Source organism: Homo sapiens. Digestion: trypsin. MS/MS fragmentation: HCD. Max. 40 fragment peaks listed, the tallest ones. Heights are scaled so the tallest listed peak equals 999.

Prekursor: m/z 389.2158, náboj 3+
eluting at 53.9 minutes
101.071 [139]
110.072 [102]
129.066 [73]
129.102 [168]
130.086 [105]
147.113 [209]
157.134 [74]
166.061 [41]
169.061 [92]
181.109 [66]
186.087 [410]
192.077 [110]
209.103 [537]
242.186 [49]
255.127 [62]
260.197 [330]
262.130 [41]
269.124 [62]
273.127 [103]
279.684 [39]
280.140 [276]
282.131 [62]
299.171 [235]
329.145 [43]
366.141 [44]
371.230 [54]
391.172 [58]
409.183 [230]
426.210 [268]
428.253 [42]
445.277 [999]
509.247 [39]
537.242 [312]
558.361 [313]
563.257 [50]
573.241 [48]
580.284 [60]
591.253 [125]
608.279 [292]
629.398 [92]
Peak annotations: 445.277 [y4] | 209.103 [b2] | 186.087 [internal GQ] | 260.197 [y2] | 558.361 [y5] | 537.242 [b5] | 608.279 [b6] | 280.140 [b3] | 299.171 [internal IGQ] | 409.183 [b4] | 147.113 [y1] | 129.102 [y1-H2O] | 101.071 [imm Q] | 591.253 [b6-NH3] | 130.086 [y1-NH3] | 110.072 [imm H] | 629.398 [y6] | 181.109 [a2] | 269.124 [b5^2] | 580.284 [a6] | 391.172 [b4-H2O] | 371.230 [y3-NH3] | 242.186 [y2-H2O] | 329.145 [internal AEQ] | 428.253 [y4-NH3] | 262.130 [b3-H2O] | 509.247 [a5] | 279.684 [y5^2]
Proposed peptides: {"AHAEQAIGQLK": "near certain"}
Chemical formula: C50H84N16O16 | Theoretical neutral mass: 1164.6251 Da | Error: +0.4 ppm | Backbone bonds with an ion: 8 of 10 | Order taken from the database: A1-H2, G8-Q9